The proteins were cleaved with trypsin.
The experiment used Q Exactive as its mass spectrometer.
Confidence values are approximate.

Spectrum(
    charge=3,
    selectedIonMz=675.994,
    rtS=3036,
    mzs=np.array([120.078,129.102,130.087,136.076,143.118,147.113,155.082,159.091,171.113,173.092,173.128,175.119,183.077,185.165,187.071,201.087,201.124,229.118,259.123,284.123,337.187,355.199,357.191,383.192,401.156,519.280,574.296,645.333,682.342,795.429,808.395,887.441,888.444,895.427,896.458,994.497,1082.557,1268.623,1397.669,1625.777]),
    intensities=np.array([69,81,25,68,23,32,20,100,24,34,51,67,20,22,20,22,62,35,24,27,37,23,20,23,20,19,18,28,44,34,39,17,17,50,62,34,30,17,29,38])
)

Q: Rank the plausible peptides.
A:
  EATVVEEGEWTIYDKEK [almost certain]

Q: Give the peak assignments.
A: 159.091 [W immonium], 129.102 [y1-H2O], 136.076 [Y immonium], 201.124 [internal-TV], 173.128 [internal-TV-CO], 682.342 [y5], 1625.777 [y13], 229.118 [internal-VE], 173.092 [a2], 795.429 [y6], 147.113 [y1], 1082.557 [y8], 1397.669 [y11], 284.123 [b3-H2O], 130.087 [y1-NH3], 383.192 [b4-H2O], 201.087 [b2], 187.071 [internal-EG], 183.077 [b2-H2O], 519.280 [y4], 1268.623 [y10]

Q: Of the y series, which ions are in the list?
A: y1, y4, y5, y6, y8, y10, y11 and y13.